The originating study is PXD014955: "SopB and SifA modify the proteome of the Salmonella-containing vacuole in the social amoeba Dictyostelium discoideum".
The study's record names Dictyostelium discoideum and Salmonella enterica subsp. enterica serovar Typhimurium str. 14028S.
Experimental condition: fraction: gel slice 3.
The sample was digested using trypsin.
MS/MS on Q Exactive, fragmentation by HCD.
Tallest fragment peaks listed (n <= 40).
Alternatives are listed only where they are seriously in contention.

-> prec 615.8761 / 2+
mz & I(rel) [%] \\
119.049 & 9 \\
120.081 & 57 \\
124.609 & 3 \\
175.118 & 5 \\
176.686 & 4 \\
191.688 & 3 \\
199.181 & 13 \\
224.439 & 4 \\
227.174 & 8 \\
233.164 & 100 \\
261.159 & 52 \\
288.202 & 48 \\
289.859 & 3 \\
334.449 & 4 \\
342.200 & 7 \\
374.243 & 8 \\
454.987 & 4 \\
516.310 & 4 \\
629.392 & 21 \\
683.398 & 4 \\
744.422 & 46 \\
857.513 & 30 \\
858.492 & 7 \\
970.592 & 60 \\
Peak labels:
  175.118 y1 +R
  288.202 y2 +L
  516.310 y4 +ID
  629.392 y5 +L
  744.422 y6 +D
  857.513 y7 +L
  970.592 y8 +L
  261.159 b2 +FI
  374.243 b3 +L
  233.164 a2
  199.181 internal IL-CO
  227.174 internal IL
  342.200 internal LLD
  120.081 imm F
What it could be:
1) FILLDLIDLR (high)
Precursor error: -0.6 ppm
Matched intensity: 91%
Bond coverage: 7 of 9
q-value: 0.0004
From protein: von Willebrand factor A domain-containing protein DDB_G0286969 (DDB_G0286969, C7G046)
Protein positions: 1515-1524